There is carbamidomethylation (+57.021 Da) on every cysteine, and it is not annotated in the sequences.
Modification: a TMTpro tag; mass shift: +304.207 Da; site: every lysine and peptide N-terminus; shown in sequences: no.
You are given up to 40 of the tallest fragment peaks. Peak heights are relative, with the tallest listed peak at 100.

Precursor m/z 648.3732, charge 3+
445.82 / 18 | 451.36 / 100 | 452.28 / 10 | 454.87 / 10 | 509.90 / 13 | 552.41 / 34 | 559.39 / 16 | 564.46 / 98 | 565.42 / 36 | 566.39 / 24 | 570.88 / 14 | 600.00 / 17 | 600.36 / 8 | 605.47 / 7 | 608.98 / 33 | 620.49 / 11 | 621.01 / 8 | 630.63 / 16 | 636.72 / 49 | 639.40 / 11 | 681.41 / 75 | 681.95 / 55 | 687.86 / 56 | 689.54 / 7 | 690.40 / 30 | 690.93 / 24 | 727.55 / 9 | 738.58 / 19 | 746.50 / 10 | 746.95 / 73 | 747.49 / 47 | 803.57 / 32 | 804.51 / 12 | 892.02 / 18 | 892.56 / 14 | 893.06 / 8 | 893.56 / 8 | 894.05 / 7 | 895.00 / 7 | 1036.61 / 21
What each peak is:
  451.36 y1
  564.46 y2
  727.55 y3
  570.88 y7^2
  689.54 b4
  803.57 b5
  608.98 b9^2
  690.40 b10^2
  746.95 b11^2
  600.00 b9-H2O^2
  681.41 b10-H2O^2
  452.28 y1 iso1
  804.51 b5 iso1
Top hit: AVTLNPDNSYIK
Match probability: 90%
Close rivals: -
PTMs: only the fixed ones
Chemical formula: C75[13C]14H145N17[15N]4O26
Precursor error: -2.2 ppm
Intensity explained: 48%
Cleavages seen: 5 of 11
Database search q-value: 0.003
Taxon: Homo sapiens
Neutral mass: 1942.098 Da

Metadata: Taxon: Homo sapiens. The sample: material: cultured cells; extract: OOPS interface (RNA-bound proteins); mixed conditions: mesothelioma patient-derived cell lines 7T, 8T, 13T and healthy primary control cells. The proteins underwent trypsin digestion. Instrument and fragmentation method: Orbitrap Fusion Lumos, CID. Expect fragment mass errors of up to 0.5 m/z.